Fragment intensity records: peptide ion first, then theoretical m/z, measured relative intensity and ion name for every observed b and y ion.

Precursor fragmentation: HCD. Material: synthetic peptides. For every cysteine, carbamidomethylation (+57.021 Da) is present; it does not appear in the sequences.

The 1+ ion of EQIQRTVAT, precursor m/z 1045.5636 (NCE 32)
-----
258.108: 65 "b2"
371.193: 26 "b3"
499.251: 12 "b4"
547.320: 19 "y5"
655.352: 80 "b5"
675.378: 12 "y6"
756.400: 23 "b6"
788.462: 10 "y7"
855.468: 28 "b7"
916.521: 100 "y8"
926.505: 98 "b8"
-----

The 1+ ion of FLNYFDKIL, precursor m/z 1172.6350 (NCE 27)
-----
261.160: 2 "b2"
373.281: 6 "y3"
375.203: 14 "b3"
488.308: 7 "y4"
538.266: 11 "b4"
635.376: 6 "y5"
685.334: 10 "b5"
798.440: 5 "y6"
800.361: 18 "b6"
912.483: 5 "y7"
928.456: 28 "b7"
1025.567: 1 "y8"
1041.540: 100 "b8"
-----

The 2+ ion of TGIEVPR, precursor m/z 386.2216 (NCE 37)
-----
159.076: 20 "b2"
175.119: 32 "y1"
272.172: 46 "y2"
371.240: 49 "y3"
500.283: 100 "y4"
613.367: 20 "y5"
670.388: 34 "y6"
-----

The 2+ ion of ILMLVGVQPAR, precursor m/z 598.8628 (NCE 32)
-----
175.119: 4 "y1"
227.175: 62 "b2"
343.209: 14 "y3"
358.216: 37 "b3"
363.716: 2 "y7++"
471.267: 10 "y4"
570.336: 12 "y5"
627.357: 100 "y6"
726.426: 72 "y7"
839.510: 38 "y8"
970.550: 52 "y9"
1083.634: 5 "y10"
-----

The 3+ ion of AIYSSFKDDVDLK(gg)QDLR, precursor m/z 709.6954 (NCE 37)
-----
175.119: 27 "y1"
185.128: 23 "b2"
288.203: 100 "y2"
348.192: 3 "b3"
403.230: 14 "y3"
531.289: 38 "y4"
729.881: 11 "y11++"
773.426: 29 "y5"
803.415: 4 "y12++"
886.510: 40 "y6"
890.447: 8 "y14++"
912.446: 3 "b8"
971.979: 8 "y15++"
1001.537: 42 "y7"
1027.473: 5 "b9"
1100.606: 19 "y8"
1215.633: 26 "y9"
1241.568: 4 "b11"
1330.660: 38 "y10"
1458.755: 10 "y11"
-----

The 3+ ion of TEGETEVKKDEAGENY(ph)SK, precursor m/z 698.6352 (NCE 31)
-----
147.113: 5 "y1"
231.098: 51 "b2"
234.145: 5 "y2"
288.119: 11 "b3"
417.162: 6 "b4"
477.174: 3 "y3"
559.272: 2 "b10++"
591.217: 9 "y4"
610.745: 7 "y10++"
623.794: 3 "b11++"
647.252: 2 "b6"
674.793: 9 "y11++"
724.327: 11 "y12++"
777.281: 16 "y6"
788.848: 8 "y13++"
839.372: 23 "y14++"
848.319: 16 "y7"
903.893: 8 "y15++"
932.404: 100 "y16++"
977.361: 6 "y8"
996.925: 7 "y17++"
1092.388: 9 "y9"
1220.483: 7 "y10"
1348.578: 2 "y11"
-----

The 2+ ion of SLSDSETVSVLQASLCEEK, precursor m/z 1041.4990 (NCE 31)
-----
147.113: 8 "y1"
201.123: 25 "b2"
276.155: 9 "y2"
288.155: 9 "b3"
403.182: 11 "b4"
405.198: 8 "y3"
490.214: 8 "b5"
565.229: 43 "y4"
619.257: 14 "b6"
678.313: 20 "y5"
720.305: 11 "b7"
765.345: 56 "y6"
819.373: 9 "b8"
836.382: 54 "y7"
964.440: 43 "y8"
1077.525: 85 "y9"
1176.593: 23 "y10"
1246.616: 7 "b12"
1263.625: 100 "y11"
1362.693: 25 "y12"
1463.741: 19 "y13"
1592.784: 2 "y14"
-----

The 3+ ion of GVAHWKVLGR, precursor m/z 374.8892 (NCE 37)
-----
157.097: 15 "b2"
175.119: 100 "y1"
228.134: 2 "b3"
232.140: 30 "y2"
345.224: 66 "y3"
365.193: 7 "b4"
379.737: 1 "y6++"
444.293: 55 "y4"
448.267: 11 "y7++"
483.785: 4 "y8++"
551.273: 4 "b5"
572.388: 60 "y5"
758.467: 92 "y6"
-----

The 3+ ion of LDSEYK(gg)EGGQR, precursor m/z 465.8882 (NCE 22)
-----
175.119: 5 "y1"
209.114: 3 "y4++"
229.118: 56 "b2"
273.635: 2 "y5++"
303.178: 3 "y2"
316.150: 5 "b3"
360.199: 12 "y3"
394.704: 27 "y6++"
417.220: 67 "y4"
425.701: 7 "b6++"
445.193: 7 "b4"
476.236: 44 "y7++"
490.222: 7 "b7++"
518.733: 2 "b8++"
540.757: 7 "y8++"
546.263: 46 "y5"
584.273: 100 "y9++"
608.256: 6 "b5"
641.787: 68 "y10++"
788.401: 5 "y6"
850.394: 2 "b6"
951.464: 4 "y7"
-----